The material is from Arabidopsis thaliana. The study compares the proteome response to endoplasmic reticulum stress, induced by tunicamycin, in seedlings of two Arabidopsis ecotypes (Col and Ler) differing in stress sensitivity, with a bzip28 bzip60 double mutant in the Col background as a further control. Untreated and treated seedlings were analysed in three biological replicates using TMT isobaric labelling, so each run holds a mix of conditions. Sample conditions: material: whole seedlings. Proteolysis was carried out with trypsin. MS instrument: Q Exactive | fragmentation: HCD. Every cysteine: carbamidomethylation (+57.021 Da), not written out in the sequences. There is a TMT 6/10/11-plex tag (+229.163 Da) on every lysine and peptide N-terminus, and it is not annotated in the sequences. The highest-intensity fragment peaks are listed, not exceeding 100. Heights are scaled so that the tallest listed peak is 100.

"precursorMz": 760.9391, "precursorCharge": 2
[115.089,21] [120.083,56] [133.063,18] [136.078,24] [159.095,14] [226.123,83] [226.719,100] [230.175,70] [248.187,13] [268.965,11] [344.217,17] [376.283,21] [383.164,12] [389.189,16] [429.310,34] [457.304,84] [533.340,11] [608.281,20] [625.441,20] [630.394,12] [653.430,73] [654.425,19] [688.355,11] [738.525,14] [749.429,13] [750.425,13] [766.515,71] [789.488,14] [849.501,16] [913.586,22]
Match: GGIPVLFPQYSN
Confidence: strong, 90%
Mods: only the fixed ones
Chemical formula: C69[13C]4H110N15[15N]O19
Theoretical neutral mass: 1519.8238 Da
Precursor mass error: +26.2 ppm
Share of listed intensity explained: 71%
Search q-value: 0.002
Precursor neutral mass: 1519.864 Da
Stretches of unproven order: G1-G2, P4-V5, P8-Q9, Y10-S11
Matched peaks:
m/z 457.304: b(3)
m/z 226.123: internal PQ
m/z 653.430: b(5)
m/z 766.515: b(6)
m/z 230.175: tag ion
m/z 120.083: imm. F
m/z 429.310: a(3)
m/z 136.078: imm. Y
m/z 913.586: b(7)
m/z 608.281: y(5)
m/z 625.441: a(5)
m/z 654.425: b(5) iso1
m/z 133.063: y(1)
m/z 344.217: b(2)
m/z 389.189: internal PQY
m/z 738.525: a(6)
m/z 383.164: y(3)